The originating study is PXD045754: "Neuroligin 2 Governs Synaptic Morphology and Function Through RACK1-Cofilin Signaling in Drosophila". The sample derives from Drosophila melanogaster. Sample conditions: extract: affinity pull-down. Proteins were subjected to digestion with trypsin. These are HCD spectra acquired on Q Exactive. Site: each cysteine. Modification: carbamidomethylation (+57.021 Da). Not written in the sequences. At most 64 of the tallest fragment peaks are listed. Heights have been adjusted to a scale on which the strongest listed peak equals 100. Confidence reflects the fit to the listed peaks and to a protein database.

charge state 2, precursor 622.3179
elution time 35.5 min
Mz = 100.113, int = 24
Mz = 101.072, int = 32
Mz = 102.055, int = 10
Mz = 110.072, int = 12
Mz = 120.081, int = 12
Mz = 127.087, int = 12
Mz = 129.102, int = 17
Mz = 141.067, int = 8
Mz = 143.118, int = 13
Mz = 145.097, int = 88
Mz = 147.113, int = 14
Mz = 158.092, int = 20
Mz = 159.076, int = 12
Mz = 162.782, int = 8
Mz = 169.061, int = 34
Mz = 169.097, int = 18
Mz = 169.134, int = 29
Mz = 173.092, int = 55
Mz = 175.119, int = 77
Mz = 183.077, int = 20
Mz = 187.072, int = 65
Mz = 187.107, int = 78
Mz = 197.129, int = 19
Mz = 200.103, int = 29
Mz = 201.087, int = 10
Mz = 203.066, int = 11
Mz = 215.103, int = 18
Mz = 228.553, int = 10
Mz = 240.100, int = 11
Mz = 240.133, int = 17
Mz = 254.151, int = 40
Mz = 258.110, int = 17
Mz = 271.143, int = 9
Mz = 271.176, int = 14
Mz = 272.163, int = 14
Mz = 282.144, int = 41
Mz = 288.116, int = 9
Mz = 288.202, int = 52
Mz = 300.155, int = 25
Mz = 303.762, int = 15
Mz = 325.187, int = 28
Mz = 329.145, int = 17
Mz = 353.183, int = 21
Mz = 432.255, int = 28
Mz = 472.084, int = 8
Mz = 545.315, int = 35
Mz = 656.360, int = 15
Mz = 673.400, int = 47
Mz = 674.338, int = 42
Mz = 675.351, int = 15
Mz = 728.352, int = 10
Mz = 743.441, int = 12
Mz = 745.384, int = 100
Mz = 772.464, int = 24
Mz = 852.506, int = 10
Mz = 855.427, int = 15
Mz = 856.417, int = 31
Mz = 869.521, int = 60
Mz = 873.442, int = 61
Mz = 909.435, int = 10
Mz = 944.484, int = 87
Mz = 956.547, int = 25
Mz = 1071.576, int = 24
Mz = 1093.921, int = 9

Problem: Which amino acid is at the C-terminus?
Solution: Residue: arginine (R).

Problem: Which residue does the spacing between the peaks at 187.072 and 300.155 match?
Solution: A difference of 113.083 is observed; it matches leucine or isoleucine (L/I), residue mass 113.084.

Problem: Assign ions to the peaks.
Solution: y1 +R at 175.119, y2 +I at 288.202, y6 at 745.384, y7 +Q at 873.442, y8 +A at 944.484, b2 +EG at 187.072, b3 +I at 300.155, y1-NH3 at 158.092, y2-NH3 at 271.176, y6-NH3 at 728.352, y7-H2O at 855.427, y7-NH3 at 856.417, b2-H2O at 169.061, b3-H2O at 282.144, b4-H2O at 353.183, a1 at 102.055, a2 at 159.076, a3 at 272.163, int AE-H2O at 183.077, int AQ at 200.103, int AE at 201.087, int EQ-H2O at 240.100, int EQ at 258.110, int AQA at 271.143, int QAE at 329.145, imm Q at 101.072

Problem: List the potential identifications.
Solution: EGIAQAEQEIR [confident]
Further peaks fit a co-eluting peptide: TADSPVQISAVR/2 at m/z 622.34, with b2 at 173.092, y4 at 432.255, y6 at 673.400, y7 at 772.464, y8 at 869.521, y9 at 956.547, y10 at 1071.576